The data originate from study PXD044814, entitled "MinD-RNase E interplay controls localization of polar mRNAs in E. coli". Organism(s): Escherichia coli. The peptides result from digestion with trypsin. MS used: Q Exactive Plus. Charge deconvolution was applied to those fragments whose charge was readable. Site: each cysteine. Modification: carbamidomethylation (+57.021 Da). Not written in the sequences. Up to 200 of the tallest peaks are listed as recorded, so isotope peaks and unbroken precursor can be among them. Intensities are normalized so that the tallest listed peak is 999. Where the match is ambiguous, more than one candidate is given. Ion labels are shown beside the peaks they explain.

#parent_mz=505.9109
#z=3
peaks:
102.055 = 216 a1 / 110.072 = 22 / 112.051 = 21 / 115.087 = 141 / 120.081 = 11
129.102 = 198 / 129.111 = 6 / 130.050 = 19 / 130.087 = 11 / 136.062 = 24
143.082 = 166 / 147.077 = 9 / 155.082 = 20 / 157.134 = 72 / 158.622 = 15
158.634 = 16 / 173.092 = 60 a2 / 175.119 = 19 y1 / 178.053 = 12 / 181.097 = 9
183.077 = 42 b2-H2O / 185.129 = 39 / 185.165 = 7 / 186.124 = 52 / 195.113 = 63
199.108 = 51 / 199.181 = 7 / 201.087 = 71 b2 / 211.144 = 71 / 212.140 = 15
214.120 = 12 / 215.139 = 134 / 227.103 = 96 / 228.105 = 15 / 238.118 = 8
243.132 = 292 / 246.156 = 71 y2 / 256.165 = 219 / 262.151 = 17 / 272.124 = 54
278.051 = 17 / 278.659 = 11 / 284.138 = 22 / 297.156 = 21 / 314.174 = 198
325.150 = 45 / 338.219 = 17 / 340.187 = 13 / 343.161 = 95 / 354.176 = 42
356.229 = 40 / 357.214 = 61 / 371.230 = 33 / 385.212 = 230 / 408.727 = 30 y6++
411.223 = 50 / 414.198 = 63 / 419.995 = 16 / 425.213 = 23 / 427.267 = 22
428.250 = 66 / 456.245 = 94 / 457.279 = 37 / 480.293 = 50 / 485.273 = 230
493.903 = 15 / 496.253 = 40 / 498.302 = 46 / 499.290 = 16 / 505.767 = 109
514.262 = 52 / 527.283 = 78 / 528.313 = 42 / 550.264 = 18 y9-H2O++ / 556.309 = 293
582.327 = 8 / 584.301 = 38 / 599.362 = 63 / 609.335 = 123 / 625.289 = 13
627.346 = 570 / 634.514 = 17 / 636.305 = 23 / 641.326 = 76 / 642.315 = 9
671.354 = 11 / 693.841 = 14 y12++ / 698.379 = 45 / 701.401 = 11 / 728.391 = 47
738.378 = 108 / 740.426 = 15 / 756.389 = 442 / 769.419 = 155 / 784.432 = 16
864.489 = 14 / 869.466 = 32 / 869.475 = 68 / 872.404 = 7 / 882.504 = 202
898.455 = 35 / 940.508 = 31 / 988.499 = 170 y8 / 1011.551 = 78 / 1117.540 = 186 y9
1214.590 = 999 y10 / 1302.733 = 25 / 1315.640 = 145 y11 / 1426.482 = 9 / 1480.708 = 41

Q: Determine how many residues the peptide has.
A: A total of 13 residues.

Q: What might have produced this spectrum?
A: EATPEGDRWVEAR
How sure: almost certain

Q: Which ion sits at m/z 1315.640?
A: Ion y11 is the peak at m/z 1315.640: the last 11 residues (TPEGDRWVEAR), charge 1+.

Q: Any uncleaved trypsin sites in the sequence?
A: The missed-cleavage count is 1, with no cut after R8.

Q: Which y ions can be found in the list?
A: y1, y2, y6, y8, y9, y10, y11 and y12.

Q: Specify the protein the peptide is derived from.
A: Molybdopterin synthase catalytic subunit (moaE, P30749), residues 128 to 140.